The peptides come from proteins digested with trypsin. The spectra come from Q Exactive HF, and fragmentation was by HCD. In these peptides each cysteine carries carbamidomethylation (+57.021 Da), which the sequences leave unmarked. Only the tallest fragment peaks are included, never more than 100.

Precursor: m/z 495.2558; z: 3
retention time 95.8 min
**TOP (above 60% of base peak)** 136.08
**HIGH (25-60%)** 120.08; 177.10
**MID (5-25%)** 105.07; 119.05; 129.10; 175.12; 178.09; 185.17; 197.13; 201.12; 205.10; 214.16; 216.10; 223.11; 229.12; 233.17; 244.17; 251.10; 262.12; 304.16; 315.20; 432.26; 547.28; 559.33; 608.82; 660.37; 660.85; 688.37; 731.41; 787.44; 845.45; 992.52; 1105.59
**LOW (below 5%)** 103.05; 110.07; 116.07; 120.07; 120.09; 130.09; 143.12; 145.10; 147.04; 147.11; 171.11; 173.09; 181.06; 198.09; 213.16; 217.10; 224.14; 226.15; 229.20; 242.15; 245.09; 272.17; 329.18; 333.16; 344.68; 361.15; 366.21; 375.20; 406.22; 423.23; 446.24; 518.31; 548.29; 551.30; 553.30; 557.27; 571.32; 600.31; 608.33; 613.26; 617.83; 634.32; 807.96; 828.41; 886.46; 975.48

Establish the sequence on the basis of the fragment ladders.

Precursor neutral mass is 1482.746 Da (m/z 495.2558, charge state 3+).

Beginning at water plus a proton (19.018), read the y ions from the C-terminus:
y1 175.12: +156.10 = R
y2 304.16: +129.04 = E
y3 432.26: +128.10 = K
y4 547.28: +115.02 = D
y5 660.37: +113.09 = L/I
y6 731.41: +71.04 = A
y7 845.45: +114.04 = N
y8 992.52: +147.07 = F
y9 1105.59: +113.07 = L/I
Spacing between the final y ion and MH+: 378.16 = a gap, not read here

Together the steps give {378.16}LFNALDKER, with each open stretch written as its mass. L is written for L/I.

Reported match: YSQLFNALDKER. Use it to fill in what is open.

YSQ accounts for the 378.16 gap (calc. 378.154).
Total: 1482.747 Da calculated, 1482.746 Da from the precursor.

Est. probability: 99%
Matched peaks: 136.08 -> immonium Y, 120.08 -> immonium F, 216.10 -> SQ internal, 223.11 -> a_2, 845.45 -> y_7, 992.52 -> y_8, 175.12 -> y_1, 432.26 -> y_3, 660.37 -> y_5, 547.28 -> y_4, 731.41 -> y_6, 608.82 -> y_10-NH3^2+, 229.12 -> LD internal, 251.10 -> b_2, 1105.59 -> y_9, 304.16 -> y_2, 214.16 -> QL-CO internal, 660.85 -> y_11^2+, 201.12 -> LD-CO internal, 262.12 -> FN internal, 329.18 -> SQL internal, 975.48 -> y_8-NH3, 423.23 -> y_7^2+, 242.15 -> QL internal, 553.30 -> y_9^2+, 608.33 -> y_10-H2O^2+, 828.41 -> y_7-NH3, 217.10 -> SQ internal iso1, 361.15 -> b_3-H2O, 198.09 -> SQ-H2O internal, 333.16 -> FNA internal, 375.20 -> LFN internal, 366.21 -> y_6^2+